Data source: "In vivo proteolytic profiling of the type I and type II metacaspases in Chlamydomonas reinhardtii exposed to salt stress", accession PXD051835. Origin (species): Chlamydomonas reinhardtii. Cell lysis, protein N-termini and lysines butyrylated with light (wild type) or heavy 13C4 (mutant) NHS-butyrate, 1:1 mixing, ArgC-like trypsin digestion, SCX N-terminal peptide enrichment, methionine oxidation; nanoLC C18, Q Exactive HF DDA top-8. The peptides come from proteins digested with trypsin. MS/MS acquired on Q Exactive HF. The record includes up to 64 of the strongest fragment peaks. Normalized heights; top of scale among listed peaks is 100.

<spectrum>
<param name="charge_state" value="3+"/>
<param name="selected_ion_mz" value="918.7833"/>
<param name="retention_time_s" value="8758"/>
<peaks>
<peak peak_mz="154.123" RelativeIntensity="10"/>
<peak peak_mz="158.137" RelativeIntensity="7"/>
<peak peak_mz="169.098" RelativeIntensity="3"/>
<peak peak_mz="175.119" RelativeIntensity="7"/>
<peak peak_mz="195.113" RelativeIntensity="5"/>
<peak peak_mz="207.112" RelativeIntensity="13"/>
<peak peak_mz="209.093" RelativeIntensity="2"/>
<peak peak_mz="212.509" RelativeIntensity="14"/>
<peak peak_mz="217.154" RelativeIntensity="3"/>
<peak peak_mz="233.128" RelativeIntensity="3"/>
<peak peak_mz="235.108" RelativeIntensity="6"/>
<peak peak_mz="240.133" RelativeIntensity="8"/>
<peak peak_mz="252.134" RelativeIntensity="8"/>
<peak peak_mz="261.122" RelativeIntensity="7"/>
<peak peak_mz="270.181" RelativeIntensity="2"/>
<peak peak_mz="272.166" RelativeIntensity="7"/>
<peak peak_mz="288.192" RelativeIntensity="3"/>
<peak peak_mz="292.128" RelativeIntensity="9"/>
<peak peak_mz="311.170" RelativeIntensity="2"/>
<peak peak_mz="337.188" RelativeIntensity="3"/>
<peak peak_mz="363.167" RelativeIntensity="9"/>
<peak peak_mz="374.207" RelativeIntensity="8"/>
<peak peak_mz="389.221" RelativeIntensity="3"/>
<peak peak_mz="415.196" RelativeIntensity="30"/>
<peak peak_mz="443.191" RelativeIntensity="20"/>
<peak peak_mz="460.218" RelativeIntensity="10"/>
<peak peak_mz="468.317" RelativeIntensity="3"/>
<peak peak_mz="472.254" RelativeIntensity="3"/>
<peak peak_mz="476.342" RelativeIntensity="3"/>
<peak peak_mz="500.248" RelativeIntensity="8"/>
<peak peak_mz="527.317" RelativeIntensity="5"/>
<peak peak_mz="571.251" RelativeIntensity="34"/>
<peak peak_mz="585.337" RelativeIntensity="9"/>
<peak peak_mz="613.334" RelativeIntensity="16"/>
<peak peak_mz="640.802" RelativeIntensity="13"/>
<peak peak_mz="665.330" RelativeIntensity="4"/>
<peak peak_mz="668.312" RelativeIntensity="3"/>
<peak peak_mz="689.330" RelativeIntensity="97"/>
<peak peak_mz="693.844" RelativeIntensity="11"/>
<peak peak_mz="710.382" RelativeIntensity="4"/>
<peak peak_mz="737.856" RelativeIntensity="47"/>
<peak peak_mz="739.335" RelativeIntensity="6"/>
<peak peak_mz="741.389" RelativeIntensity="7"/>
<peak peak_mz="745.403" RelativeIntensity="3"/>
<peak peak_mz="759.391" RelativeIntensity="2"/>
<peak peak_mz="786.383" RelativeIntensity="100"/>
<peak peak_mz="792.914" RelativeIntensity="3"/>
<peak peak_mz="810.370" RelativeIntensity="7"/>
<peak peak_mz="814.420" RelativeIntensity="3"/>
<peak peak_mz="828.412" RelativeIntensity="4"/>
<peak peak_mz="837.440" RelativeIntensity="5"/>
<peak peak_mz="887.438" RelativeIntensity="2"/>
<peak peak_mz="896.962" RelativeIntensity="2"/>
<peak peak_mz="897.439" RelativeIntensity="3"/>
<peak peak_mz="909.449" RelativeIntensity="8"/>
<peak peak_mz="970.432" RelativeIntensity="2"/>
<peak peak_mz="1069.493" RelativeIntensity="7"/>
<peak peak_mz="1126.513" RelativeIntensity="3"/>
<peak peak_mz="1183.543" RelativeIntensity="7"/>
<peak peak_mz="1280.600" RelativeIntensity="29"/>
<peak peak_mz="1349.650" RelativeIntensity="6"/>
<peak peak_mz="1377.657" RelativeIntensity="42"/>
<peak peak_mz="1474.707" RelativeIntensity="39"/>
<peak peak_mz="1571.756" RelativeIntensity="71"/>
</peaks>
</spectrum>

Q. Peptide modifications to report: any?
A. Yes. To report: cyclisation to pyroglutamate on the N-terminus.

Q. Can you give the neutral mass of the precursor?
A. The neutral mass is 2753.328 Da, from (m/z − 1.00728) × 3.

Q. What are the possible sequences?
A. (-17.03)-QPAYQPAAPYLPPPPGGPGSYGAGYAAR
Est. probability: 99%

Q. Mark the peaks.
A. 169.098 internal PA; 175.119 y1; 195.113 internal PP; 207.112 internal AY-CO; 209.093 b2; 233.128 internal PY-CO; 235.108 internal AY; 240.133 internal PAA; 252.134 a3; 261.122 internal PY; 292.128 internal YQ; 337.188 internal PAAP; 363.167 internal AYQ; 374.207 internal PYL; 389.221 internal PPPP; 415.196 a4; 443.191 b4; 460.218 internal PAYQ; 500.248 internal PAAPY; 571.251 b5; 613.334 internal PAAPYL; 640.802 y14²⁺; 665.330 y7; 668.312 b6; 689.330 y15²⁺; 737.856 y16²⁺; 739.335 b7; 786.383 y17²⁺; 810.370 b8; 1069.493 y11; 1126.513 y12; 1183.543 y13; 1280.600 y14; 1377.657 precursor²⁺; 1474.707 y16; 1571.756 y17

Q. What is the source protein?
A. Uncharacterized protein (CHLRE_07g313450v5, A0A2K3DII2), residues 88 to 115.

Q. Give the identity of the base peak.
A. The identity of the m/z 786.383 peak is y17²⁺: the last 17 residues (PPPPGGPGSYGAGYAAR), charge 2+.

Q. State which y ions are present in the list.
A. y1, y7, y11, y12, y13, y14, y15, y16 and y17.